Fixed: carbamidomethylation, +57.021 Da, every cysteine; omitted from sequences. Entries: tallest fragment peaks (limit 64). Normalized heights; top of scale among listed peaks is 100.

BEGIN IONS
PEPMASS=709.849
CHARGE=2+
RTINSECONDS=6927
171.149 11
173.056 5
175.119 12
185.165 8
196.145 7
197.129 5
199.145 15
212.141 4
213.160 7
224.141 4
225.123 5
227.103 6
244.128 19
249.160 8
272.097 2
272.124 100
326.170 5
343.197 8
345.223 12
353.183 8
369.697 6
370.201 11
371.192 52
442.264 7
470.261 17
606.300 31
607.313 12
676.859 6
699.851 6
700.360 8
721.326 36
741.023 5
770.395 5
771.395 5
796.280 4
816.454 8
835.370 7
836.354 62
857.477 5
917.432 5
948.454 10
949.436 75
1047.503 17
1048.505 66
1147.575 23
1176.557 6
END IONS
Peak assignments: 171.149 [int. VV-CO] | 173.056 [b(2)] | 175.119 [y(1)] | 185.165 [int. VI-CO] | 199.145 [int. VV] | 213.160 [int. VI] | 244.128 [a(3)] | 272.124 [b(3)] | 343.197 [a(4)] | 353.183 [b(4)-H2O] | 371.192 [b(4)] | 442.264 [a(5)] | 470.261 [b(5)] | 606.300 [y(5)] | 721.326 [y(6)] | 836.354 [y(7)] | 949.436 [y(8)] | 1048.505 [y(9)] | 1147.575 [y(10)]
Sequences that fit:
1. DGVVVIDN[Deamidated]SSAWR, probability 0.99
Chemical formula: C61H95N17O22
Monoisotopic mass: 1417.6838 Da
Intensity explained: 75%
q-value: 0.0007
From protein: Aspartate-semialdehyde dehydrogenase (asd, O67716)
Taxon: Aquifex aeolicus
Precursor neutral mass: 1417.683 Da
Order taken from the database: D1-G2, S9-W12

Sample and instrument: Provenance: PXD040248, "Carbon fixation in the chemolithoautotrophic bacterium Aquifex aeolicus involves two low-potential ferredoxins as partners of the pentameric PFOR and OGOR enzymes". The sample material stems from Aquifex aeolicus. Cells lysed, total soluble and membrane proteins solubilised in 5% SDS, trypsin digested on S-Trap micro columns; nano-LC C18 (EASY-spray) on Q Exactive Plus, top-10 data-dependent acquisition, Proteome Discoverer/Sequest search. Recorded for this sample: strain: VF5; material: cells; medium: SME mineral medium with H2/CO2 and thiosulfate; time: late exponential phase; extract: soluble fraction. The digestion used trypsin. The fragmentation method was HCD.